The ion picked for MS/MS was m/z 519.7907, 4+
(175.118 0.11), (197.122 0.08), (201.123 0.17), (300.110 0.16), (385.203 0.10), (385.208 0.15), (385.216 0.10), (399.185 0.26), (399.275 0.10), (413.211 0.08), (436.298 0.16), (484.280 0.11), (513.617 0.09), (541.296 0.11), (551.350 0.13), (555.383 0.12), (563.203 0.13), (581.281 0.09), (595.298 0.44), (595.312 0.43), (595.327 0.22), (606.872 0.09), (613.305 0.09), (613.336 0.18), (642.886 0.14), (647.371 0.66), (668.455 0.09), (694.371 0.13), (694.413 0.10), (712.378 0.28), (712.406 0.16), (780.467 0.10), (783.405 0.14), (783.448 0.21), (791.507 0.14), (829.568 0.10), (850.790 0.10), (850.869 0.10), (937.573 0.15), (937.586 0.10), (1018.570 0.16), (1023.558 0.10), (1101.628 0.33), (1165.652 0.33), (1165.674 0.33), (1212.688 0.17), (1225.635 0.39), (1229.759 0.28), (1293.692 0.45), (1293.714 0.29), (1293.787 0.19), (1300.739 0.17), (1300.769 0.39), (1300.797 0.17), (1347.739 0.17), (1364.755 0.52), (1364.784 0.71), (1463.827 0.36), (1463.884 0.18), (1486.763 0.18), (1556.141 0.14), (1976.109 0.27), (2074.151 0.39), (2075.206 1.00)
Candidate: VPSDITVAQFM[Oxidation]WIIRKR (prob. 99%)
Molecular formula: C95H154N26O24S | Intensity explained: 35% | Protein: Gamma-aminobutyric acid receptor-associated protein-like 2 (GABARAPL2, P60520) | Organism: Homo sapiens
Marked peaks:
(175.118 0.11) y1, (197.122 0.08) b2, (201.123 0.17) ?, (300.110 0.16) ?, (385.203 0.10) ?, (385.208 0.15) ?, (385.216 0.10) ?, (399.185 0.26) b4, (399.275 0.10) ?, (413.211 0.08) ?, (436.298 0.16) y6 2+, (484.280 0.11) ?, (513.617 0.09) ?, (541.296 0.11) ?, (551.350 0.13) ?, (555.383 0.12) y4-NH3, (563.203 0.13) ?, (581.281 0.09) ?, (595.298 0.44) ?, (595.312 0.43) b6-H2O, (595.327 0.22) ?, (606.872 0.09) ?, (613.305 0.09) b6, (613.336 0.18) ?, (642.886 0.14) ?, (647.371 0.66) y9 2+, (668.455 0.09) y5-NH3, (694.371 0.13) b7-H2O, (694.413 0.10) ?, (712.378 0.28) b7, (712.406 0.16) ?, (780.467 0.10) ?, (783.405 0.14) b8, (783.448 0.21) ?, (791.507 0.14) ?, (829.568 0.10) ?, (850.790 0.10) ?, (850.869 0.10) ?, (937.573 0.15) ?, (937.586 0.10) ?, (1018.570 0.16) y7, (1023.558 0.10) ?, (1101.628 0.33) ?, (1165.652 0.33) ?, (1165.674 0.33) y8, (1212.688 0.17) ?, (1225.635 0.39) ?, (1229.759 0.28) ?, (1293.692 0.45) ?, (1293.714 0.29) y9, (1293.787 0.19) ?, (1300.739 0.17) ?, (1300.769 0.39) y10-CH4SO, (1300.797 0.17) ?, (1347.739 0.17) y10-NH3, (1364.755 0.52) y10, (1364.784 0.71) ?, (1463.827 0.36) y11, (1463.884 0.18) ?, (1486.763 0.18) b13-H2O, (1556.141 0.14) ?, (1976.109 0.27) ?, (2074.151 0.39) ?, (2075.206 1.00) ?

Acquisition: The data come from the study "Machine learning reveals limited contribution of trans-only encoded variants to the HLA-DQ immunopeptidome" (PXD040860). Sample from Homo sapiens. Sample details: run type: fraction series; strain: IHW09013; material: HLA-homozygous B lymphoblastoid cells; medium: RPMI with 15% fetal bovine serum and sodium pyruvate; extract: HLA-DQ-bound peptides (SPVL3 antibody affinity eluate); fraction: RP-HPLC fraction 26. Protease treatment was omitted before the peptides were measured. Instrument used: TripleTOF 5600.